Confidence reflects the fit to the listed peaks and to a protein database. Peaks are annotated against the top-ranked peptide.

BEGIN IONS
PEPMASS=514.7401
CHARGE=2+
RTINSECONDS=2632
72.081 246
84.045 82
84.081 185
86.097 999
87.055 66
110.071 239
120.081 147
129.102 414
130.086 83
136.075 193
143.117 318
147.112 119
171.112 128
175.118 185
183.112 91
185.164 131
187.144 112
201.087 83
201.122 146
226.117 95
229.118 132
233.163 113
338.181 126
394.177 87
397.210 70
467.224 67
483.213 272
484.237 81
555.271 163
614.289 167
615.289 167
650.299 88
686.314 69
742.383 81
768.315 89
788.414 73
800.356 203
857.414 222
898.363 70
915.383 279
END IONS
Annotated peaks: 147.112 y1, 397.210 y3, 484.237 y4, 555.271 y5, 686.314 y6, 800.356 y7, 915.383 y8, 229.118 b2, 129.102 y1-H2O, 130.086 y1-NH3, 898.363 y8-NH3, 201.122 a2, 84.081 Imm-K-NH3, 86.097 Imm-L/I, 87.055 Imm-N, 136.075 Imm-Y
Assignment: IDNMASSYK
Match confidence: 99%
Other candidates: none in contention
PTMs: none; Calculated mass: 1027.4644 Da; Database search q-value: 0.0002; Measured neutral mass: 1027.466 Da

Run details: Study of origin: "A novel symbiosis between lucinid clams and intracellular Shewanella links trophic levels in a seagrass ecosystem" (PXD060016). Sample details: organism: Loripes orbiculatus with symbionts (Candidatus Thiodiazotropha taylori, Shewanella sp.); material: gill tissue; setting: intertidal seagrass sediment. The protease here was trypsin. The mass spectrometer used was Q Exactive HF, with HCD as the fragmentation method.